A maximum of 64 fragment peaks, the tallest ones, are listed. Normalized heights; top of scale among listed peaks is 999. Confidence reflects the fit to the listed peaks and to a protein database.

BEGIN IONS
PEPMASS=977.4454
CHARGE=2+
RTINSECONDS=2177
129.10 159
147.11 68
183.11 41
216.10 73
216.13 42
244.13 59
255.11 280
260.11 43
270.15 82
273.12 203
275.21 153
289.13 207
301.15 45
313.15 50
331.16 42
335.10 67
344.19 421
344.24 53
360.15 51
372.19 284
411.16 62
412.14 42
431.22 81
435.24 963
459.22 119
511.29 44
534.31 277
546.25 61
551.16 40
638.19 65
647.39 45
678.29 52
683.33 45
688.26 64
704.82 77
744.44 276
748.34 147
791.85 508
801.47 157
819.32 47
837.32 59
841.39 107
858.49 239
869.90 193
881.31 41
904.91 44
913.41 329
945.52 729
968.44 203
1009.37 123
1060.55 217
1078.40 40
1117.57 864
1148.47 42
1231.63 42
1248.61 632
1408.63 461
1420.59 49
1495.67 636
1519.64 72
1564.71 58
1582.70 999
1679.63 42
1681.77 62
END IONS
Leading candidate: GASGVSSC[+57.0215]MGDSGGPLVC[+57.0215]KK
ID confidence: 99%
Chemical formula: C77H132N24O29S3 | Calculated mass: 1952.8754 Da | Mass error: +0.4 ppm | Intensity explained: 91% | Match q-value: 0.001 | Measured neutral mass: 1952.876 Da | Residues whose order the peaks leave open: G1-A2
Peak annotations:
147.11	y1+
275.21	y2+
435.24	y3+
534.31	y4+
647.39	y5+
744.44	y6+
801.47	y7+
858.49	y8+
945.52	y9+
1060.55	y10+
1117.57	y11+
1248.61	y12+
1408.63	y13+
704.82	y13++
1495.67	y14+
748.34	y14++
1582.70	y15+
791.85	y15++
1681.77	y16+
841.39	y16++
869.90	y17++
913.41	y18++
216.10	b3+
273.12	b4+
372.19	b5+
459.22	b6+
546.25	b7+
837.32	b9+
1009.37	b11+
1420.59	b16+
1519.64	b17+
129.10	y1-H2O+
255.11	b4-H2O+
819.32	b9-H2O+
1078.40	b12-H2O+
344.19	a5+
431.22	a6+
968.44	precursor-H2O++
244.13	internal SGV
260.11	internal VC[+57.0215]
289.13	internal C[+57.0215]K
331.16	internal SGVS
335.10	internal SSC[+57.0215]

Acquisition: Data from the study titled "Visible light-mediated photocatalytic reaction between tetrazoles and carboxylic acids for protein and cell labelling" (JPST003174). Peptides were generated by digestion with trypsin. The method of fragmentation was HCD.